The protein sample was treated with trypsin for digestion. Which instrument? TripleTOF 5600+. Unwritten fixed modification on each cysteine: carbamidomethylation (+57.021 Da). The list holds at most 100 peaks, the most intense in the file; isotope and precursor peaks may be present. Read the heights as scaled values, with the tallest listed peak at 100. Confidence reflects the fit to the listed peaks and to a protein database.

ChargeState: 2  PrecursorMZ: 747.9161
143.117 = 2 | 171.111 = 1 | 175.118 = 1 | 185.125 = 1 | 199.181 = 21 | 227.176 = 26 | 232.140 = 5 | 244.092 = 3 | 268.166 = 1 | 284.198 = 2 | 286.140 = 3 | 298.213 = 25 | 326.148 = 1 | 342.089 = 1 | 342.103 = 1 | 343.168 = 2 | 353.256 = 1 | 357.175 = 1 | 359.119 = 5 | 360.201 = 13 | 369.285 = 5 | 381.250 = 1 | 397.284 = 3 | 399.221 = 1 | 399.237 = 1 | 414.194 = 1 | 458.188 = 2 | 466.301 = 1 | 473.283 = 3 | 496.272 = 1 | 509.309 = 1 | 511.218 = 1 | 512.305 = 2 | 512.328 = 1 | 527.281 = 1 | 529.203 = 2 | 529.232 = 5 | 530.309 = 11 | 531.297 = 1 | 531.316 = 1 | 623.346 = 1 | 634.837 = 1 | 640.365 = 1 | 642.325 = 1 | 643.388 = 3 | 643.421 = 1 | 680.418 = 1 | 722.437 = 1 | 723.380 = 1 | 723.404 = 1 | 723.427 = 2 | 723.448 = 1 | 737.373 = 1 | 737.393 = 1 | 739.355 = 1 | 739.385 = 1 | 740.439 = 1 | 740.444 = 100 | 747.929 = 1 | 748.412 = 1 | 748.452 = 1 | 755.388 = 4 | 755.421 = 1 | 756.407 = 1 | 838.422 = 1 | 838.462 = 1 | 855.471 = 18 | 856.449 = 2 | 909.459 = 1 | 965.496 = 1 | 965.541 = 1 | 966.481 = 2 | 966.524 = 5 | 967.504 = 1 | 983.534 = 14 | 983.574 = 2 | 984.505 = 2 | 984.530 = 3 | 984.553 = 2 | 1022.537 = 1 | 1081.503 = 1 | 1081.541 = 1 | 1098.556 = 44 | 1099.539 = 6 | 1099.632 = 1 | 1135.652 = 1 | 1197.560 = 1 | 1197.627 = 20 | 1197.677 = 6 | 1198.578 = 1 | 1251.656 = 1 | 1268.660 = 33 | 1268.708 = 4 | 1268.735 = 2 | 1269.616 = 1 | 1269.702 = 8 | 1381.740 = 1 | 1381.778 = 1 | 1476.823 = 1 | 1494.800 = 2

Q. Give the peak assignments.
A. 175.118 -> y1, 232.140 -> y2, 360.201 -> y3, 473.283 -> y4, 530.309 -> y5, 643.388 -> y6, 740.444 -> y7, 855.471 -> y8, 983.534 -> y9, 1098.556 -> y10, 1197.627 -> y11, 1268.660 -> y12, 634.837 -> y12++, 1381.740 -> y13, 227.176 -> b2, 298.213 -> b3, 397.284 -> b4, 512.305 -> b5, 640.365 -> b6, 755.388 -> b7, 965.541 -> b9, 1135.652 -> b11, 343.168 -> y3-NH3, 723.427 -> y7-NH3, 1081.541 -> y10-NH3, 623.346 -> b6-NH3, 737.393 -> b7-H2O, 199.181 -> a2, 369.285 -> a4, 244.092 -> DQ internal, 268.166 -> PLG internal, 284.198 -> IAV internal, 286.140 -> AVD internal, 359.119 -> DQD internal, 381.250 -> PLGI internal, 458.188 -> VDQD internal, 509.309 -> PLGIQ internal, 531.316 -> y5 13C, 984.530 -> y9 13C

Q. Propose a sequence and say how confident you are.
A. IIAVDQDPLGIQGR
Est. probability: 99%

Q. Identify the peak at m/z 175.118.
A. Peak at m/z 175.118, assigned y1: the last residue (R), charge 1+.

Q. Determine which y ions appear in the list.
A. y1, y2, y3, y4, y5, y6, y7, y8, y9, y10, y11, y12 and y13.